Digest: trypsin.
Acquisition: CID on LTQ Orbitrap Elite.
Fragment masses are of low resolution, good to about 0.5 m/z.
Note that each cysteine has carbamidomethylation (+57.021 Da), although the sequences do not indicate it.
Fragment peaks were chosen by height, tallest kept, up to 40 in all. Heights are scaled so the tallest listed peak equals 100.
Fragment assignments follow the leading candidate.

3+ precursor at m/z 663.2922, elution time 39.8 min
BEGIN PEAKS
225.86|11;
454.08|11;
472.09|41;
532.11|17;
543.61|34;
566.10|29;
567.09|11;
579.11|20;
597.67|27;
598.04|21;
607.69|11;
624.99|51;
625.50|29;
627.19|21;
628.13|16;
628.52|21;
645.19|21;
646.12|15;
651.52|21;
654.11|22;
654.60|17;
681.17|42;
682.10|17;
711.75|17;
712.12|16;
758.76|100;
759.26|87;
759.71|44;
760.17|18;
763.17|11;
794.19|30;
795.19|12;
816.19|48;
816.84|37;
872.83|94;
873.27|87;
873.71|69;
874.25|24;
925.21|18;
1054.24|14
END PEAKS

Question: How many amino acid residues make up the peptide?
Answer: 16 residues long.

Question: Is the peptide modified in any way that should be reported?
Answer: Modifications to report: none.

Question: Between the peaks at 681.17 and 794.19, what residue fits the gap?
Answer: The gap is 113.02, which matches leucine or isoleucine (L/I), residue mass 113.08.

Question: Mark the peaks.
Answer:
  566.10 y4
  681.17 y5 +D
  794.19 y6 +I
  925.21 y7 +M
  1054.24 y8 +E
  758.76 y12^2+
  816.19 y13^2+ +D
  872.83 y14^2+ +L
  624.99 y15^3+ +K
  472.09 b4
  532.11 b9^2+
  597.67 b10^2+ +M
  654.11 b11^2+ +I
  711.75 b12^2+ +D
  454.08 b4-H2O
  645.19 b11-H2O^2+
  567.09 y4 iso1
  682.10 y5 iso1
  795.19 y6 iso1

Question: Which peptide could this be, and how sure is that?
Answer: DKLDPVHEEMIDCCAR, near certain